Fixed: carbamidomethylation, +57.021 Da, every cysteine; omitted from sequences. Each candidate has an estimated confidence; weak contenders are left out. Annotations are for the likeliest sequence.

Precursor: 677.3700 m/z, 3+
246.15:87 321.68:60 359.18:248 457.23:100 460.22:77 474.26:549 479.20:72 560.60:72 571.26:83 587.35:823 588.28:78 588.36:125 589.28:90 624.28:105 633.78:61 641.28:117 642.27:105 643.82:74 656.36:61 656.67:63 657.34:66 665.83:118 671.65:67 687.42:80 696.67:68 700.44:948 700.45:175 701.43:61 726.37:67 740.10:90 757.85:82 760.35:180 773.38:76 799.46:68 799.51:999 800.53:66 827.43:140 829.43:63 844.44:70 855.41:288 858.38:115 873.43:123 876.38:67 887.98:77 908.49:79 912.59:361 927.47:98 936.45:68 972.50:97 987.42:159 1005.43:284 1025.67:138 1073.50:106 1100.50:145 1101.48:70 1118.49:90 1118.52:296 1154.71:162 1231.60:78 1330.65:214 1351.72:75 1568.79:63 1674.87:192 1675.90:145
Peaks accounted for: y2 246.15, b3 359.18, b4 460.22, y4 474.26, b6-NH3 571.26, y5 587.35, b6 588.28, y6 700.44, y7 799.51, b9-H2O 858.38, b9 876.38, y8 912.59, b10-H2O 987.42, b10 1005.43, y9 1025.67, b11-H2O 1100.50, b11-NH3 1101.48, b11 1118.52, y10 1154.71, b12 1231.60, b13 1330.65
Leading candidate: NMITGASNSELIVILIDAR [99%]
PTMs: none
Theoretical neutral mass: 2029.0878 Da
Error: +0.2 ppm
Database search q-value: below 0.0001
Precursor neutral mass: 2029.088 Da

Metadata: Taxonomy: Chryseobacterium nematophagum. Sample conditions: material: culture supernatant (secreted proteins); time: overnight culture; extract: TCA precipitation. Proteins were subjected to digestion with trypsin. Mass spectrometer: timsTOF HT.